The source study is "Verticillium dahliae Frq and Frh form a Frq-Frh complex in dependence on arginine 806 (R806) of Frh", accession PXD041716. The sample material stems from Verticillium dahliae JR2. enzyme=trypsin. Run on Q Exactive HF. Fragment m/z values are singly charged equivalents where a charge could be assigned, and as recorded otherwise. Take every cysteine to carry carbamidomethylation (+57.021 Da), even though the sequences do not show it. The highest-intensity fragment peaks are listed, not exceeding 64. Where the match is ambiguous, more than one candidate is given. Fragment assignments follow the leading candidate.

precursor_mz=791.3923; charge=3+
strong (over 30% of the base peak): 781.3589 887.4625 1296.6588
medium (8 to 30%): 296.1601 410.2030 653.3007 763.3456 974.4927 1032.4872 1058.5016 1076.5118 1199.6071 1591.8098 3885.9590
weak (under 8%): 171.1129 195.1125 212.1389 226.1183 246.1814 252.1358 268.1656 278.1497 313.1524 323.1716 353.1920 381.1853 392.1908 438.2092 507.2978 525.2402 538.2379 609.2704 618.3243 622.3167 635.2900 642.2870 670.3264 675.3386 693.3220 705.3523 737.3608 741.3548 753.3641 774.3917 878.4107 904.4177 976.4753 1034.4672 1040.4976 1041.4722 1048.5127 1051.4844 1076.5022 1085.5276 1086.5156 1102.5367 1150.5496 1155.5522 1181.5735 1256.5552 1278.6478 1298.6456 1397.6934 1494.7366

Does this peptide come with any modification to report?
None to report.

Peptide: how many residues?
Number of residues: 23.

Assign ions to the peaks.
246.1814	y2
507.2978	y4
622.3167	y5
887.4625	y8
974.4927	y9
1199.6071	y11
1296.6588	y12
1397.6934	y13
1591.8098	y15
381.1853	b4
438.2092	b5
525.2402	b6
653.3007	b7
781.3589	b8
878.4107	b9
1076.5118	b11
675.3386	y6-H2O
1085.5276	y10-NH3
1278.6478	y12-H2O
226.1183	b3-H2O
635.2900	b7-H2O
763.3456	b8-H2O
1058.5016	b11-H2O
1155.5522	b12-H2O
353.1920	a4
753.3641	a8
1048.5127	a11
195.1125	int PP
278.1497	int PPT-H2O
296.1601	int PPT
313.1524	int PQS
323.1716	int QPP
410.2030	int PPQS
618.3243	int PPTPPQ
642.2870	int PPADNF

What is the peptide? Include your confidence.
ATAHGSQQPPTPPQSPPADNFVK, probability 0.99

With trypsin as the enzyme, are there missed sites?
None present.

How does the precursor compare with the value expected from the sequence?
Compared with the calculated m/z (791.3925), the error amounts to -0.3 ppm.

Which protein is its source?
hydroxymethylglutaryl-CoA lyase (BJF96_g7960, A0AA45AJ15), residues 27 to 49; the same sequence is also encoded elsewhere (other genes: 1).

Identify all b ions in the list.
b4, b5, b6, b7, b8, b9 and b11.